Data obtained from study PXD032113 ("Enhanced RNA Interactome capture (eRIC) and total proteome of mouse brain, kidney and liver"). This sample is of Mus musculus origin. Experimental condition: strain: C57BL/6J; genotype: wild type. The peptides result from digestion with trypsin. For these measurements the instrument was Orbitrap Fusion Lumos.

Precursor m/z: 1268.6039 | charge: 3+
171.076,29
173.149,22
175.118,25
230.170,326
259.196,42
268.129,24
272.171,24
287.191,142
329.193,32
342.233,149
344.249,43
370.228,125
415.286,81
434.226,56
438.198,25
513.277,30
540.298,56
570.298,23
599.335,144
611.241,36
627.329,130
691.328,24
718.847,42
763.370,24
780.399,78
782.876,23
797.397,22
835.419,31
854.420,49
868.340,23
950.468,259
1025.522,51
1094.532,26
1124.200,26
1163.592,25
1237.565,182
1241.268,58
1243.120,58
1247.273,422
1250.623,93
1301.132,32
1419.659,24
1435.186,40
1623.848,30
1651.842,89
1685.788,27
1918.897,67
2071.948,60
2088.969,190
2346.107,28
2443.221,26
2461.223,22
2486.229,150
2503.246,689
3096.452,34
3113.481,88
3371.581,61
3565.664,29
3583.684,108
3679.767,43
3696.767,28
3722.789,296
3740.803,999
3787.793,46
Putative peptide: [+229.1629]-GM[+15.9949]P[+15.9949]GSP[+15.9949]GGPGNDGK[+229.1629]P[+15.9949]GPP[+15.9949]GSQGESGRP[+15.9949]GPP[+15.9949]GPSGPR (very low, 35%)
Measured neutral mass: 3802.790 Da
Fragment assignments:
- y24, 2503.246
- precursor-CH4SO+++, 1247.273
- intact tag, 230.170
- y10, 950.468
- y22, 2088.969
- b12-CH4SO, 1237.565
- y24-NH3, 2486.229
- b1, 287.191
- b5-CH4SO, 627.329
- b2-CH4SO, 370.228
- y13, 1250.623
- b14-CH4SO, 1651.842
- y31, 3113.481
- y8, 780.399
- y20, 1918.897
- b32-NH3, 3371.581
- y22-NH3, 2071.948
- y24-H2O++, 1243.120
- b2, 434.226
- b4-CH4SO, 540.298
- b8-CH4SO, 854.420
- a1, 259.196
- y15++, 718.847
- y28-NH3++, 1435.186
- y31-NH3, 3096.452
- y25-NH3++, 1301.132
- y3, 329.193
- y5, 513.277
- y34++, 1685.788
- y34+++, 1124.200
- y1, 175.118
- y12, 1163.592
- int P[+15.9949]GPP[+15.9949]G, 438.198
- y8-NH3, 763.370
- y15-NH3, 1419.659
- b5, 691.328
- int P[+15.9949]GP, 268.129
- y2, 272.171
- y6, 570.298
- y16++, 782.876
- b7-CH4SO, 797.397